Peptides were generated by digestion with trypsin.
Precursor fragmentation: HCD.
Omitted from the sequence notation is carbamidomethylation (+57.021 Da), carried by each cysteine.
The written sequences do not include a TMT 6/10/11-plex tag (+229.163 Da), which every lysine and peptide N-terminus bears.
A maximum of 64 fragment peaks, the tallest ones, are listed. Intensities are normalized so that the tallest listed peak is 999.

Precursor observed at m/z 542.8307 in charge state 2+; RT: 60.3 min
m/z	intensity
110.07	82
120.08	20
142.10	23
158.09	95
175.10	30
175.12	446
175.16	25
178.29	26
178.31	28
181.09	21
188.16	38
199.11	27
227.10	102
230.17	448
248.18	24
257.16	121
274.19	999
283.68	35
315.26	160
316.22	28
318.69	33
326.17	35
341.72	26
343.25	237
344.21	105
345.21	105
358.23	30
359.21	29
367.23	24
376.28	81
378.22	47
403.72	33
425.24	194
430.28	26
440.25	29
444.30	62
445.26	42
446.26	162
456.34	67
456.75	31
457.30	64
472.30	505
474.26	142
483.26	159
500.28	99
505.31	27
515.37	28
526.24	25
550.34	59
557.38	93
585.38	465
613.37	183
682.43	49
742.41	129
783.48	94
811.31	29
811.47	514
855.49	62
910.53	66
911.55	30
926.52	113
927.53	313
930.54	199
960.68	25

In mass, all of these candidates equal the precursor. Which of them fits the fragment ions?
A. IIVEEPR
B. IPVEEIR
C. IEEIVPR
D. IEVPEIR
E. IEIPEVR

Answer: E, IEIPEVR.

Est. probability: 0.99
Assignments: 175.12 y1 | 274.19 y2 | 500.28 y4 | 613.37 y5 | 742.41 y6 | 343.25 b1 | 472.30 b2 | 585.38 b3 | 682.43 b4 | 811.47 b5 | 158.09 y1-NH3 | 257.16 y2-NH3 | 483.26 y4-NH3 | 315.26 a1 | 444.30 a2 | 557.38 a3 | 783.48 a5 | 199.11 int PE-CO | 227.10 int PE | 326.17 int PEV | 230.17 intact tag